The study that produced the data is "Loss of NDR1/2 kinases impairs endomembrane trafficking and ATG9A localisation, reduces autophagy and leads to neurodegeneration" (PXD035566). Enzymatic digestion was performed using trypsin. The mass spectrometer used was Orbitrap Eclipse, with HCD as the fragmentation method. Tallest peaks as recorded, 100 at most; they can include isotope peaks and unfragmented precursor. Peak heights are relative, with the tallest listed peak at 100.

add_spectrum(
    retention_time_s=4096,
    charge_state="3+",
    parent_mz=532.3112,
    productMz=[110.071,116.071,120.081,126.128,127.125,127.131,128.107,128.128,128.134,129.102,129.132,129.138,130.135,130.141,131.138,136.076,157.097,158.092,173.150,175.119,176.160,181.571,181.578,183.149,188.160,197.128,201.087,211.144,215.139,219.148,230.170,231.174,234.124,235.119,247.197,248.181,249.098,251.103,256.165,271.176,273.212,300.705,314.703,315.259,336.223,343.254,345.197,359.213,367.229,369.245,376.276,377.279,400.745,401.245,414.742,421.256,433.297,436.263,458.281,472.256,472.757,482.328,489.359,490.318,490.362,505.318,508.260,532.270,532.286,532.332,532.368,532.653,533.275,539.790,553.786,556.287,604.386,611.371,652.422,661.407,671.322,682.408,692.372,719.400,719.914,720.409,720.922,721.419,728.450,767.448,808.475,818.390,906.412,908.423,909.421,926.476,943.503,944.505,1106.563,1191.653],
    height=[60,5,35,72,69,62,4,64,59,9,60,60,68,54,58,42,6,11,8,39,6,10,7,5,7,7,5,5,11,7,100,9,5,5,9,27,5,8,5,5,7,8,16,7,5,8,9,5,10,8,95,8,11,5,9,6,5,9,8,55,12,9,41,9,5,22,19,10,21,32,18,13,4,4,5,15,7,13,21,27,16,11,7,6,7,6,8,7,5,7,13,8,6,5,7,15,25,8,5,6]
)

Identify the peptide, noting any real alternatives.
[+229.1629]-RLEAEDYLK[+229.1629] [firm]

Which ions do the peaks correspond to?
tag ion 230.17, y1 376.28, reporter 126.13, reporter 127.13, reporter 130.14, reporter 128.13, reporter 127.13, reporter 129.14, reporter 129.13, reporter 128.13, reporter 131.14, b6²⁺ 472.26, reporter 130.14, immonium Y 136.08, y2 489.36, b6 943.50, y3 652.42, b3²⁺ 314.70, b6-NH3 926.48, b3-NH3 611.37, b6²⁺+i 472.76, b4-NH3 682.41, tag ion+i 231.17, b2-NH3 482.33, b5²⁺ 414.74, b6+i 944.51, y1+i 377.28, y4 767.45, y8-H2O 1191.65, b7²⁺ 553.79, b7 1106.56, y2+i 490.36

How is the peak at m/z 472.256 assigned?
The peak at m/z 472.256 is the ion b6²⁺, which here means the first 6 residues (RLEAED), charge 2+.

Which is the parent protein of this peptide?
Phosphoinositide 3-kinase regulatory subunit 4 (Pik3r4, Q8VD65), residues 301 to 309.

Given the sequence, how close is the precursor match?
From the calculated m/z, 532.3117, an error of -0.9 ppm follows.